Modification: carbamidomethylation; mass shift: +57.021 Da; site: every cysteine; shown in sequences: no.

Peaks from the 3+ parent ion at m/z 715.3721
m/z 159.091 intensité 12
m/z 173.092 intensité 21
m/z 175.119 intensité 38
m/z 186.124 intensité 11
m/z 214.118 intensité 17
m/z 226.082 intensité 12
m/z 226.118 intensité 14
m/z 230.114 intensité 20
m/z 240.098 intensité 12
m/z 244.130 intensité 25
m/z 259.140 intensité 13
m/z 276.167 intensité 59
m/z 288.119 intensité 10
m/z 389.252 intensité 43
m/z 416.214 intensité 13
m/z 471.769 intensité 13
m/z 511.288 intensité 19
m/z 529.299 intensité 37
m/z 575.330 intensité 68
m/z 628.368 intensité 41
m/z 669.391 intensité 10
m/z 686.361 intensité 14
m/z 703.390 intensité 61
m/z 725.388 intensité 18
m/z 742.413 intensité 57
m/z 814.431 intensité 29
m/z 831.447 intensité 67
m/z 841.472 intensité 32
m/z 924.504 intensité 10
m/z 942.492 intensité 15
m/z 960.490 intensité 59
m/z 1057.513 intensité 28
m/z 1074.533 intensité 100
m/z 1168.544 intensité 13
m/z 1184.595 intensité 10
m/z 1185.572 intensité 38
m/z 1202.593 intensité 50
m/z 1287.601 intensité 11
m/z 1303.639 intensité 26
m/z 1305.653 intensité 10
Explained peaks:
- 1074.533: y8
- 575.330: y4
- 831.447: y6
- 703.390: y5
- 960.490: y7
- 276.167: y2
- 742.413: b7
- 1202.593: y9
- 389.252: y3
- 628.368: b6
- 1185.572: y9-NH3
- 175.119: y1
- 529.299: b5
- 841.472: b8
- 1057.513: y8-NH3
- 1303.639: y10
- 244.130: internal DK
- 173.092: b2
- 230.114: internal TQ
- 511.288: b5-H2O
- 725.388: b7-NH3
- 214.118: internal VN
- 686.361: y5-NH3
- 471.769: b9++
- 259.140: y2-NH3
- 416.214: b4
- 159.091: imm. W
- 186.124: y3-H2O++
- 288.119: b3
Best match: TADKLVNVTQNEQQWITR [99%]
Calculated mass: 2143.1022 Da
Precursor error: -3.6 ppm
Matched intensity: 87%
Bonds covered: 16 of 17
From protein: Signal recognition particle subunit SRP68 (SRP68, P38687)
Species: Saccharomyces cerevisiae
Residues whose order the peaks leave open: T1-A2

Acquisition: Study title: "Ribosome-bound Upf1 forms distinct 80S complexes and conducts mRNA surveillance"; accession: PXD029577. Taxon: Saccharomyces cerevisiae. Conditions of this sample: method: Orbitrap Fusion Lumos, C-terminal FLAG tag dataset. The peptides come from proteins digested with trypsin.